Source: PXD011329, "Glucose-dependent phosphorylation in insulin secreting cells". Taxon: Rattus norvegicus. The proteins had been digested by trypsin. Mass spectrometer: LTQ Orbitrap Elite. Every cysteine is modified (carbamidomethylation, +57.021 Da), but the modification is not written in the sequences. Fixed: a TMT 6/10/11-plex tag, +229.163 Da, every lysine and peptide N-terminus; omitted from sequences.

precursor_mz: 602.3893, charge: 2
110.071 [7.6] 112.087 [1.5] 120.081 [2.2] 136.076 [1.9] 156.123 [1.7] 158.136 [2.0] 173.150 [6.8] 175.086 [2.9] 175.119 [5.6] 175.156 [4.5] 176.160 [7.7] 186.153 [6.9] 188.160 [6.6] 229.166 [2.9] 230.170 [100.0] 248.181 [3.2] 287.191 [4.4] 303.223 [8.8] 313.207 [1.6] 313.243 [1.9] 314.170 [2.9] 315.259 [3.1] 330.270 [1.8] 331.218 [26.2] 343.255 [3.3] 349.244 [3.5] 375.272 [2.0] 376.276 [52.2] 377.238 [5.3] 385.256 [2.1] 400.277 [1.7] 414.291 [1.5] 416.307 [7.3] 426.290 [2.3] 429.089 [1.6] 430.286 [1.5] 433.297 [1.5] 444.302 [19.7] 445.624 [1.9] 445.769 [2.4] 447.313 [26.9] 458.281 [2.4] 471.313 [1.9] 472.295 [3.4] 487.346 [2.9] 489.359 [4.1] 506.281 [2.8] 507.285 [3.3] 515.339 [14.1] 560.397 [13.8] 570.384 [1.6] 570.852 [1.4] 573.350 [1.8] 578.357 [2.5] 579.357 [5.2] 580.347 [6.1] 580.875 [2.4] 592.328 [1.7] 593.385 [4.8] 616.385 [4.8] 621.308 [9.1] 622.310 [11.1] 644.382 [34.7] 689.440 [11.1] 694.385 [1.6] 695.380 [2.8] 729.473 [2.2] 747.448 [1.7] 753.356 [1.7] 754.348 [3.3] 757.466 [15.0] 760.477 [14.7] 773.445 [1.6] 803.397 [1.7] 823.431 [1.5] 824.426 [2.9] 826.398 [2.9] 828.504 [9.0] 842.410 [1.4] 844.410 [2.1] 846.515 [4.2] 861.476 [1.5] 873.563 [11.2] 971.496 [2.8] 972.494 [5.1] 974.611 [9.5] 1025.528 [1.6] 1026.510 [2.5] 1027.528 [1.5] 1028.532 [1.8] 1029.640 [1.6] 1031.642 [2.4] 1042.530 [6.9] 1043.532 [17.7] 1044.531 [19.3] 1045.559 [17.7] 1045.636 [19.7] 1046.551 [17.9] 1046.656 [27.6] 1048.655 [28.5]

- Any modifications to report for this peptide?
  No, nothing to report.

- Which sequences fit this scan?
  TLAEIAK
Est. probability: 99%

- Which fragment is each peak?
  230.170 = cleaved tag, 303.223 = a1, 314.170 = internal-LAE, 331.218 = b1, 376.276 = y1, 416.307 = a2, 426.290 = b2-H2O, 430.286 = y2-NH3, 444.302 = b2, 447.313 = y2, 487.346 = a3, 515.339 = b3, 560.397 = y3, 593.385 = prec-H2O²⁺, 616.385 = a4, 644.382 = b4, 689.440 = y4, 729.473 = a5, 757.466 = b5, 760.477 = y5, 828.504 = b6, 873.563 = y6

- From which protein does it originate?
  Paraspeckle component 1 (Pspc1, Q4KLH4), residues 127 to 133; number of other genes with the same peptide: 1.

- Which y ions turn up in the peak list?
  y1, y2, y3, y4, y5 and y6.

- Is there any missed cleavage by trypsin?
  The peptide contains none.

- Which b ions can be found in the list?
  b1, b2, b3, b4, b5 and b6.